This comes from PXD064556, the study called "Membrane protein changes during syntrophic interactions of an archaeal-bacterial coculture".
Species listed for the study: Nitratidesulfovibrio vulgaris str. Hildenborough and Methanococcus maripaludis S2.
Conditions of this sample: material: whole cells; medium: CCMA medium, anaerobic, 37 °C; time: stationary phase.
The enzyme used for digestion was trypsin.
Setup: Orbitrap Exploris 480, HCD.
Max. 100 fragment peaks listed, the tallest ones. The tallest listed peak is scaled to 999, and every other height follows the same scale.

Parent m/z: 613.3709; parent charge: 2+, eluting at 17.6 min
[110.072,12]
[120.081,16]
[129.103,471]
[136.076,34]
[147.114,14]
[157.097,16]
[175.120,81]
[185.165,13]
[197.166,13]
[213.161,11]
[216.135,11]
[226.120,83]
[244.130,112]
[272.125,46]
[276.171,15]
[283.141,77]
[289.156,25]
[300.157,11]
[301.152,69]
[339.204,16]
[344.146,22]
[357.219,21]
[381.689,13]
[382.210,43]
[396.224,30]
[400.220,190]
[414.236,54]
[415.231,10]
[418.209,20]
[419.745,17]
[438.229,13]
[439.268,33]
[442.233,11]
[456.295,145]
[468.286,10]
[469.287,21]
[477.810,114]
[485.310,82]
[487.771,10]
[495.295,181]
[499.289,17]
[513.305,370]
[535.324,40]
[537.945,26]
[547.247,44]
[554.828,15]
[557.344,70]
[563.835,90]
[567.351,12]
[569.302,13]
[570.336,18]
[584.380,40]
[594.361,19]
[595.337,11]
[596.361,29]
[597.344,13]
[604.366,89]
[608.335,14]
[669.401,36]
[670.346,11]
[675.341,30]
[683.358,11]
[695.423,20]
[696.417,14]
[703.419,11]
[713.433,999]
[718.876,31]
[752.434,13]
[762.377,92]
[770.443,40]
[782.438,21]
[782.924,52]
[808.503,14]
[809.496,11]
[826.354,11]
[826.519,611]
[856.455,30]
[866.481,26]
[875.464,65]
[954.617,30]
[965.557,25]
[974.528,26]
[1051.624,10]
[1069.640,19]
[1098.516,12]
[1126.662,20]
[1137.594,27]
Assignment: VGDKLVGTPLAR
Match confidence: high, 99%
Alternatives: none close
Formula: C54H96N16O16
Precursor error: +6.7 ppm
Intensity explained: 78%
Backbone bonds with an ion: 8 of 11
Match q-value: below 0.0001
Protein's organism: Nitratidesulfovibrio vulgaris
Precursor neutral mass: 1224.727 Da
Order not shown by the fragments: V6-G7, P9-A11
Fragment assignments:
175.120: y_1
456.295: y_4
557.344: y_5
713.433: y_7
357.219: y_7++
826.519: y_8
954.617: y_9
477.810: y_9++
1069.640: y_10
535.324: y_10++
1126.662: y_11
563.835: y_11++
157.097: b_2
272.125: b_3
400.220: b_4
513.305: b_5
669.401: b_7
770.443: b_8
1051.624: b_11
439.268: y_4-NH3
597.344: y_6-NH3
695.423: y_7-H2O
808.503: y_8-H2O
809.496: y_8-NH3
554.828: y_11-H2O++
382.210: b_4-H2O
495.295: b_5-H2O
594.361: b_6-H2O
752.434: b_8-H2O
129.103: a_2
244.130: a_3
485.310: a_5
604.366: precursor-H2O++
185.165: internal LV-CO
213.161: internal LV
301.152: internal GDK
414.236: internal GDKL
Likely interfering peptide: KFKAEVYVLSKEEGGR (3+, m/z 614.01): b_2 276.171, y_4 418.209, y_5 547.247, y_6 675.341, b_6 703.419, y_7 762.377, b_7 866.481, y_8 875.464, y_9 974.528, y_10 1137.594